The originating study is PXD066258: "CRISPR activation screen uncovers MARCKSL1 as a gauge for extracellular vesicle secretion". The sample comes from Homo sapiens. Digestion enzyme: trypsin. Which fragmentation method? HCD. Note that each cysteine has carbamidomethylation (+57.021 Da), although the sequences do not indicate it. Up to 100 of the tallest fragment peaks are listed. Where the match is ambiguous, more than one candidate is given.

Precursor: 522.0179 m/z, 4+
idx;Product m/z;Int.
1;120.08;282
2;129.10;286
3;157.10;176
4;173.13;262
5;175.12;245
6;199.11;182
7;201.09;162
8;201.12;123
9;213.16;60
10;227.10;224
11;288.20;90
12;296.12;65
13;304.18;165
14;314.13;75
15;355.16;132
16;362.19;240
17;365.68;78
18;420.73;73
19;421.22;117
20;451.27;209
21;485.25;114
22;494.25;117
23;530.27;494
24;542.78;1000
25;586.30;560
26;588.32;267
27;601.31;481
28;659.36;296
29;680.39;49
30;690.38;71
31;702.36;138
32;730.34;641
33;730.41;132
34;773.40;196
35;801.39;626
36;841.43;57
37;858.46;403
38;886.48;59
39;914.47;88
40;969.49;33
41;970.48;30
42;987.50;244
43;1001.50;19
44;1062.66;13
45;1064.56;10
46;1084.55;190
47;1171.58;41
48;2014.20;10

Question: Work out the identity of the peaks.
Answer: {"y1": 175.12, "y2": 288.20, "y3": 451.27, "y4": 588.32, "y5": 659.36, "y7": 858.46, "y8": 987.50, "y8^2+": 494.25, "y9": 1084.55, "y9^2+": 542.78, "y9^3+": 362.19, "y10": 1171.58, "y10^2+": 586.30, "b2": 304.18, "b4": 530.27, "b5": 601.31, "b6^2+": 365.68, "b7": 801.39, "b8": 914.47, "b9": 1001.50, "y7-NH3": 841.43, "y7-NH3^2+": 421.22, "y8-H2O": 969.49, "y8-NH3": 970.48, "y8-H2O^2+": 485.25, "a7": 773.40, "a8": 886.48, "int. LS-CO": 173.13, "int. PE-CO": 199.11, "int. EA": 201.09, "int. LS": 201.12, "int. PE": 227.10, "int. SPE-H2O": 296.12, "int. SPE": 314.13, "int. PEQ": 355.16, "imm(F)": 120.08}

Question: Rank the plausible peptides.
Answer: RFPEAEALSPEQAAHYLR
ID confidence: very high, 99%

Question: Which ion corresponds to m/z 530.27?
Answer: At m/z 530.27: b4, corresponding to the first 4 residues (RFPE), charge 1+.

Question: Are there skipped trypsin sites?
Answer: 1 missed: after R1.

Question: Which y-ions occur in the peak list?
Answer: y1, y2, y3, y4, y5, y7, y8, y9 and y10.

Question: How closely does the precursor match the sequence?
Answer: Calculated m/z: 522.0183; error: -0.7 ppm.